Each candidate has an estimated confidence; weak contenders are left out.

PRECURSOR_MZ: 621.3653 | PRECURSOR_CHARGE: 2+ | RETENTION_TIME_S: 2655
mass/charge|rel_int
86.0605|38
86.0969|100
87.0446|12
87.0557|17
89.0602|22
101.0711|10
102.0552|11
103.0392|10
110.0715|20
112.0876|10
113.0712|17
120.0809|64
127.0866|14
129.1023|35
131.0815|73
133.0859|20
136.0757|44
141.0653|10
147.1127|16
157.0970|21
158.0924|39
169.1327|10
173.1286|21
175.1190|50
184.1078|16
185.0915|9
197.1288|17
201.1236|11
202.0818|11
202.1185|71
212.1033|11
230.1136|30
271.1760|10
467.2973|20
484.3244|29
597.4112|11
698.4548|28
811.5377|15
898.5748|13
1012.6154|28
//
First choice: [+57.0215]-TANSLTLPVLR - 0.65
Ion assignments:
m/z 86.0969: immonium L/I
m/z 87.0557: immonium N
m/z 112.0876: immonium R-NH3
m/z 131.0815: a1
m/z 158.0924: y1-NH3
m/z 169.1327: int. PV-CO
m/z 173.1286: int. SL-CO
m/z 175.1190: y1
m/z 197.1288: int. PV
m/z 201.1236: int. SL
m/z 202.0818: int. NS
m/z 202.1185: a2
m/z 212.1033: b2-H2O
m/z 230.1136: b2
m/z 271.1760: y2-NH3
m/z 467.2973: y4-NH3
m/z 484.3244: y4
m/z 597.4112: y5
m/z 698.4548: y6
m/z 811.5377: y7
m/z 898.5748: y8
m/z 1012.6154: y9

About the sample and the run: The protease here was trypsin. Fragmentation = HCD.